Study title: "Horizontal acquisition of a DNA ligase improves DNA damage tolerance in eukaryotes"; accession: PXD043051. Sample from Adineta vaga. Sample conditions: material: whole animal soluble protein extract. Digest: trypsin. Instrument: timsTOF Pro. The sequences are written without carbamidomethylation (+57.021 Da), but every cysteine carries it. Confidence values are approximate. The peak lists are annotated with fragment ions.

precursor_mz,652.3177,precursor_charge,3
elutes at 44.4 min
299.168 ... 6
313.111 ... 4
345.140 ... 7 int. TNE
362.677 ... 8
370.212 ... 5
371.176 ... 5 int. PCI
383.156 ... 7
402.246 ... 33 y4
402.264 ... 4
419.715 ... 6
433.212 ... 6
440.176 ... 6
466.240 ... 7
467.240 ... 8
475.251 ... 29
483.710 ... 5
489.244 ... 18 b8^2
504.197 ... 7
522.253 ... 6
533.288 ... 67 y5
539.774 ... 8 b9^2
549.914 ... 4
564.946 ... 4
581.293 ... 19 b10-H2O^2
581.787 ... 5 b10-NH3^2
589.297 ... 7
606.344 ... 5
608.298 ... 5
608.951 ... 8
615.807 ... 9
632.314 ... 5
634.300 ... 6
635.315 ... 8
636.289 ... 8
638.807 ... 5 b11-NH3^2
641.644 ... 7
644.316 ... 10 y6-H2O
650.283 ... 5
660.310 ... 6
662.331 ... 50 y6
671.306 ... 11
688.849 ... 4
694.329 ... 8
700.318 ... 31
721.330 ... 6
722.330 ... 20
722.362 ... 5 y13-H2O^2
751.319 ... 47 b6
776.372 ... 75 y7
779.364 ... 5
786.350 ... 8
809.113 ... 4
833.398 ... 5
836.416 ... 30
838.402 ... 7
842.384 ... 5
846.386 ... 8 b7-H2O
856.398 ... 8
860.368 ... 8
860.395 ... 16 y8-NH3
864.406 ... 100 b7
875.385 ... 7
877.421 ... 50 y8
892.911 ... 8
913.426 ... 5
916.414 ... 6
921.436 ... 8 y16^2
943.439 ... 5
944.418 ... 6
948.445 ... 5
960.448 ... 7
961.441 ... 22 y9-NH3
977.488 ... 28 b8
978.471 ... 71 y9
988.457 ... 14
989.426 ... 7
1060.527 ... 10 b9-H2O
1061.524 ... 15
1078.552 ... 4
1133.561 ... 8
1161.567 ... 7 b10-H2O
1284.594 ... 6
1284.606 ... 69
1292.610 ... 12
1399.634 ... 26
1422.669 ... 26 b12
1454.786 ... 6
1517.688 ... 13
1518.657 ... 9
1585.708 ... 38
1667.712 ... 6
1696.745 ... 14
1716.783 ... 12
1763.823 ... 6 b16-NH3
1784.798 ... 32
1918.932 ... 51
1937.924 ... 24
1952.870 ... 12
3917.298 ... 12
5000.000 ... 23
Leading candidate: LDQHPCIITTNEMGAVR
How sure: very strong, 99%
Calculated monoisotopic mass: 1953.9401 Da; Error: -4.5 ppm; Bond coverage: 9 of 16; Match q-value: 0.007